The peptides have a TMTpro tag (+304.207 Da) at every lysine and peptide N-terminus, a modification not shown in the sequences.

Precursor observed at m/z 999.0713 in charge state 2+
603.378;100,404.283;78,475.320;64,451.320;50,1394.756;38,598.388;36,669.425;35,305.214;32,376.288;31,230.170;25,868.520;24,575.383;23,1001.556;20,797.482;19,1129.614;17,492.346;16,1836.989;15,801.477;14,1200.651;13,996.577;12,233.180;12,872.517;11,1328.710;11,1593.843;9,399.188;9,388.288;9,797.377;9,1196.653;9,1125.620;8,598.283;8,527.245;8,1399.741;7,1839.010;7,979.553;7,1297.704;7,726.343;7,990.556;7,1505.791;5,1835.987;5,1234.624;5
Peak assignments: 451.320: y1, 598.388: y2, 669.425: y3, 797.482: y4, 868.520: y5, 996.577: y6, 1125.620: y7, 1196.653: y8, 1297.704: y9, 1394.756: y10, 1593.843: y12, 404.283: b1, 475.320: b2, 603.378: b3, 801.477: b5, 872.517: b6, 1001.556: b7, 1129.614: b8, 1200.651: b9, 1328.710: b10, 1399.741: b11, 979.553: y6-17, 1505.791: y11-17, 376.288: a1, 575.383: a3, 990.556: prec-17^2+, 399.188: internal PTAE, 527.245: internal PTAEQ, 598.283: internal PTAEQA, 305.214: intact tag
Rank 1: VAQPTAEQAQAFK
Assignment confidence: high, 99%
Error: +2.1 ppm | Explained intensity: 87% | Backbone bonds with an ion: 12 of 12 | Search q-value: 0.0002 | Protein match: Serine/threonine-protein kinase A-Raf (Araf, P04627) | Position in protein: 338-350 | Taxon: Mus musculus | Measured neutral mass: 1996.128 Da | Order not fixed by the main ion series: none

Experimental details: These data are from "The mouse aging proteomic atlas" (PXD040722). The sample comes from Mus musculus. The sample: strain: C57BL/6J; genotype: wild type; mixed in run: ages 6, 15, 24 and 30 months. The proteins had been digested by trypsin. Instrument for these spectra: Orbitrap Fusion Lumos.